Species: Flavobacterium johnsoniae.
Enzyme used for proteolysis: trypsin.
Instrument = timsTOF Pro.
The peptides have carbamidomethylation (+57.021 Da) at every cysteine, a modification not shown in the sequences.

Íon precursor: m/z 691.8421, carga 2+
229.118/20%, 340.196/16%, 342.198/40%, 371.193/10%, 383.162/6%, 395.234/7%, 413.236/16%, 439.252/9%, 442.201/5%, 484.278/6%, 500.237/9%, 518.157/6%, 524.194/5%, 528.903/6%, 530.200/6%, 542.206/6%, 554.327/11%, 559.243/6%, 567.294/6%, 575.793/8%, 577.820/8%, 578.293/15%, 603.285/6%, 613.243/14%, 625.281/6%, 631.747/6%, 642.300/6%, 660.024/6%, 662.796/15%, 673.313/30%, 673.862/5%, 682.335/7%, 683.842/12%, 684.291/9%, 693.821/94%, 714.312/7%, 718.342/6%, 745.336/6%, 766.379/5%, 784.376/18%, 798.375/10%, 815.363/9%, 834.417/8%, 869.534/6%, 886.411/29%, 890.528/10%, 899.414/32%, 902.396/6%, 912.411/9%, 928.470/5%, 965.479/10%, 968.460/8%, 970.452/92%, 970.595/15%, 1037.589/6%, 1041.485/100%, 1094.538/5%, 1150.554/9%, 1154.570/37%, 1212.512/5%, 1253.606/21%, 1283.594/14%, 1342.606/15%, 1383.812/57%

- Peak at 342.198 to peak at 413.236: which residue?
  A gap of 71.038 fits alanine (A), residue mass 71.037.

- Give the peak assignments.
  340.196 y3, 554.327 y5, 784.376 y7, 899.414 y8, 970.452 y9, 1041.485 y10, 1154.570 y11, 1283.594 y12, 642.300 y12^2, 229.118 b2, 342.198 b3, 413.236 b4, 484.278 b5, 766.379 y7-H2O, 395.234 b4-H2O, 912.411 b9-H2O, 371.193 int(IAAD)

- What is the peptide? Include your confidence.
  {"VEIAADDDTILAH": "very high"}

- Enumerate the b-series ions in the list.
  b2, b3, b4 and b5.